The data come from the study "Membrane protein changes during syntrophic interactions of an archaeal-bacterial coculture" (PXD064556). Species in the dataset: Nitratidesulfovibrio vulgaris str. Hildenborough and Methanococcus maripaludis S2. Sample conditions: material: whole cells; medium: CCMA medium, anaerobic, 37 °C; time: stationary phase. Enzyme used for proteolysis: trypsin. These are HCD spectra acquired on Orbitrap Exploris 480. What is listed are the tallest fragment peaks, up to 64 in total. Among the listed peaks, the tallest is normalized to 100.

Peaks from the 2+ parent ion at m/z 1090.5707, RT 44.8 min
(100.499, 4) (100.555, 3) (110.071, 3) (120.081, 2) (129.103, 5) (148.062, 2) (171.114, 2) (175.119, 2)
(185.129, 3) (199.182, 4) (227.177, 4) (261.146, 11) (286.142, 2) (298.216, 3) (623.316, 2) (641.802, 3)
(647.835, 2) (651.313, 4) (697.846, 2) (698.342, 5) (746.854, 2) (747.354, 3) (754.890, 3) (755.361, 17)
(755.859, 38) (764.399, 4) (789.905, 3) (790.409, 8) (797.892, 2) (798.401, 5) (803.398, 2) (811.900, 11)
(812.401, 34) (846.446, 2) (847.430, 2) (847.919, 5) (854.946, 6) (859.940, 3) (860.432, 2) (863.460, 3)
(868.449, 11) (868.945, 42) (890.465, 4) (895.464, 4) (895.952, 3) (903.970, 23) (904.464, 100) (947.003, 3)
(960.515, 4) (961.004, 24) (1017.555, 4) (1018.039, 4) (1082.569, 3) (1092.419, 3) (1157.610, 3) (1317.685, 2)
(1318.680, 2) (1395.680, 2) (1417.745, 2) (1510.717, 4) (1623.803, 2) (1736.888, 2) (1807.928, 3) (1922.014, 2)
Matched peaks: 903.970 b16 2+; 755.361 b13 2+; 868.449 b15 2+; 811.900 b14 2+; 261.146 y2; 764.399 b7; 651.313 b6; 960.515 b17 2+; 863.460 b8; 110.071 H immonium; 859.940 b15-NH3 2+; 747.354 b13-NH3 2+ iso1; 298.216 int. ILA; 746.854 b13-NH3 2+; 148.062 y1; 697.846 b12 2+; 803.398 b14-NH3 2+; 286.142 b3; 623.316 a6; 1318.680 y11 iso1; 1317.685 y11
Top hit: IDGVEHLVMREDDILAIIE, 0.99
Molecular formula: C95H158N24O32S | Theoretical neutral mass: 2179.1195 Da | Precursor mass error: +3.4 ppm | Backbone bonds with an ion: 11 of 18 | Protein match: Co-chaperonin GroES (groES, Q72AL5) | Residues: 77-95 | Species: Nitratidesulfovibrio vulgaris | Residues the ladder does not order: I1-G3, V4-H6, M9-D12